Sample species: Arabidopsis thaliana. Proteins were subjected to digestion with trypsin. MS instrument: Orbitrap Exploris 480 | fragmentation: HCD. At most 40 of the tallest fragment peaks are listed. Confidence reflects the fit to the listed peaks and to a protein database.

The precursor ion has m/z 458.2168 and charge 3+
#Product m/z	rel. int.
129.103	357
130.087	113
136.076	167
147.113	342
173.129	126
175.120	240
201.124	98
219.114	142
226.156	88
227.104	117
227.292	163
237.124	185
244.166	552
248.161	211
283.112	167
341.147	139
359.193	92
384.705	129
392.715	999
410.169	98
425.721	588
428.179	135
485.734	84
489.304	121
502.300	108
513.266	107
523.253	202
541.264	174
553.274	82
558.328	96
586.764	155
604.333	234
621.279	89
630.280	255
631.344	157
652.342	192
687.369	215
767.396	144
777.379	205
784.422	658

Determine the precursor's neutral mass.
Applying (m/z − 1.00728) × 3 yields 1371.629 Da.

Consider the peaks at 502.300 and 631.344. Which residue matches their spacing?
Subtraction gives 129.044, which matches the residue mass of glutamate (E) (129.043).

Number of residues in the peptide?
The peptide is 12 residues long.

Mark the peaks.
y1+ +R at 175.120 | y4+ +VLD at 502.300 | y5+ +E at 631.344 | y6++ +H at 384.705 | y8++ +SD at 485.734 | y10++ +SD at 586.764 | y11++ +S at 630.280 | b2+ +LS at 201.124 | y11-H2O++ at 621.279 | a2+ at 173.129

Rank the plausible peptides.
LSSDSDHEVLDR
P(correct): 0.99
Other possibilities: none close

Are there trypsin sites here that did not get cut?
The peptide contains none.

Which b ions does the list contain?
b2.

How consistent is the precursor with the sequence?
The mass error is +1.4 ppm, as the calculated m/z is 458.2162.

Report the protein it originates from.
Villin-1 (VLN1, O81643), residues 562 to 573 (other genes whose proteins hold it: 5).